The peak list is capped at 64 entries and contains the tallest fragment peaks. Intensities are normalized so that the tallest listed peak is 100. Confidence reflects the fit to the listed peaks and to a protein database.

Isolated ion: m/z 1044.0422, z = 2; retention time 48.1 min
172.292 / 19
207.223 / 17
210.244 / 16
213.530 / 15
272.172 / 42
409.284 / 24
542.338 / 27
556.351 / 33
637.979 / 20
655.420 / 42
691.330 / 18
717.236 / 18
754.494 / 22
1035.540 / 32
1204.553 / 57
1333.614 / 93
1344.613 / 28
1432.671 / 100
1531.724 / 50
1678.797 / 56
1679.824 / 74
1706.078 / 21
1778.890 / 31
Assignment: LPVVFVVEDNDW[+31.9898]AISVPR
P(correct): 0.35
Runners-up: none
Measured neutral mass: 2086.070 Da
Peak identities: y2 +PR 272.172, y10 1204.553, y11 +E 1333.614, y12 +V 1432.671, y13 +V 1531.724, y14 +F 1678.797, b4 409.284, b5 +F 556.351, b6 +V 655.420, b7 +V 754.494, precursor-NH3²⁺ 1035.540, internal-PVVFV 542.338

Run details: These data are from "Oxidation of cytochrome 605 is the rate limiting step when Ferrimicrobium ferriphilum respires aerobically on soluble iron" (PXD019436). The biological material was derived from Ferrimicrobium acidiphilum DSM 19497. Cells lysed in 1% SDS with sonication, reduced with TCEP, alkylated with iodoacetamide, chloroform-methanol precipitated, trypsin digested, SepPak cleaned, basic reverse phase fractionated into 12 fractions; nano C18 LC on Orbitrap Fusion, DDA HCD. Sample conditions: strain: DSM 19497; material: cells. Protein digestion was performed with trypsin. Precursors were fragmented using HCD; instrument: Orbitrap Fusion.